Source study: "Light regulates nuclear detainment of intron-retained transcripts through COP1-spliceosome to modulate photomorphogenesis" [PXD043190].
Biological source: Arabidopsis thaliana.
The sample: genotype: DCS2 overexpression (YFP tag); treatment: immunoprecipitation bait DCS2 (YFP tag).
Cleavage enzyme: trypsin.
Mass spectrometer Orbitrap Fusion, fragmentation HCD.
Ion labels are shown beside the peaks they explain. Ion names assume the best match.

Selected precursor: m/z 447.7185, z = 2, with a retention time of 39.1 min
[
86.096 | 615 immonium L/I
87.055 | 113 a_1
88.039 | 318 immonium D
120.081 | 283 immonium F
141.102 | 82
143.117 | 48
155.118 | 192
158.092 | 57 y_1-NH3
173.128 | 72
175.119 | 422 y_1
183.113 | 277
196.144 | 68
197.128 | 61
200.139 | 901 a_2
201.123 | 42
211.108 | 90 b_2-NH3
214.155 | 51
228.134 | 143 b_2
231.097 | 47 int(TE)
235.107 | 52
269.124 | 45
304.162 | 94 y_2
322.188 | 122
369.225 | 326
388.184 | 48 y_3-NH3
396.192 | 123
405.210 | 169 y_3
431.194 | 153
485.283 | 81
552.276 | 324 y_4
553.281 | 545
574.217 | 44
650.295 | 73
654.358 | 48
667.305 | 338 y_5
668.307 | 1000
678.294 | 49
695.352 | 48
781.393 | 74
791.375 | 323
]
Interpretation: NLDFTER, 99%
Molecular formula: C38H59N11O14; Calculated monoisotopic mass: 893.4243 Da; Error: -2.1 ppm; Backbone bonds with an ion: 5 of 6; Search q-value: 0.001; Specificity: one end was not made by the enzyme